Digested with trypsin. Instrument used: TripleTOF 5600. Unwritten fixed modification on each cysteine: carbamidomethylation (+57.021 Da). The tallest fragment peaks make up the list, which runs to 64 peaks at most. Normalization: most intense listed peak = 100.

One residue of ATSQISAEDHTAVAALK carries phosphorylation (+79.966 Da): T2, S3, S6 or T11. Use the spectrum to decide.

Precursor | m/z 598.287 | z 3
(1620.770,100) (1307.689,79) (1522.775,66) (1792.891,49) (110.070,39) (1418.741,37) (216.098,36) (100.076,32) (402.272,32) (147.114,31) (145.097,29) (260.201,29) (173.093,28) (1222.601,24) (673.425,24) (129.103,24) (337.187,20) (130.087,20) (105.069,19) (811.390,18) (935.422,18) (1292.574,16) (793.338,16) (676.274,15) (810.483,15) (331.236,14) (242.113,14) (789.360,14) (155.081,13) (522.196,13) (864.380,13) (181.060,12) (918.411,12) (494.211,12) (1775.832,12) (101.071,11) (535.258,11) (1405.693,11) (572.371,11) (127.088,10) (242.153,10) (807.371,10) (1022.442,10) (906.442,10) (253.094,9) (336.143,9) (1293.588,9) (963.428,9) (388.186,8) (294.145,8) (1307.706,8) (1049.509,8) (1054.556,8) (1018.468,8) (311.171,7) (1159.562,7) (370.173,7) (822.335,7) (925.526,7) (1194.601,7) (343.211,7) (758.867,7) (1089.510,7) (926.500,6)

The modification lies on S6, hence ATSQIS(ph)AEDHTAVAALK. When tested against b4 at 388.186, y12 at 1292.574 and y13 at 1405.693, the placement at S6 holds and the placement at S3 does not. Take b2 at 173.093, y12 at 1292.574 and y15 at 1620.770: this evidence fits S6 and not T2. Ion(s) y7 at 673.425, y8 at 810.483 and y10 at 1054.556: match for S6, no match for T11.

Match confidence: probable
Peak labels: {"y1": 147.114, "y2": 260.201, "y3": 331.236, "y4": 402.272, "y6": 572.371, "y7": 673.425, "y8": 810.483, "y9": 925.526, "y10": 1054.556, "y12": 1292.574, "y13": 1405.693, "y15": 1620.770, "b2": 173.093, "b4": 388.186, "y1-H2O": 129.103, "y1-NH3": 130.087, "y12-H3PO4": 1194.601, "y13-H3PO4": 1307.689, "y14-NH3^2+": 758.867, "y15-H3PO4": 1522.775, "b2-H2O": 155.081, "b3-H2O": 242.113, "b4-H2O": 370.173, "b10-H3PO4": 1022.442, "b13-H3PO4": 1293.588, "a2": 145.097, "internal-SQ": 216.098, "internal-QI": 242.153, "internal-DH": 253.094, "imm Q": 101.071, "imm H": 110.070}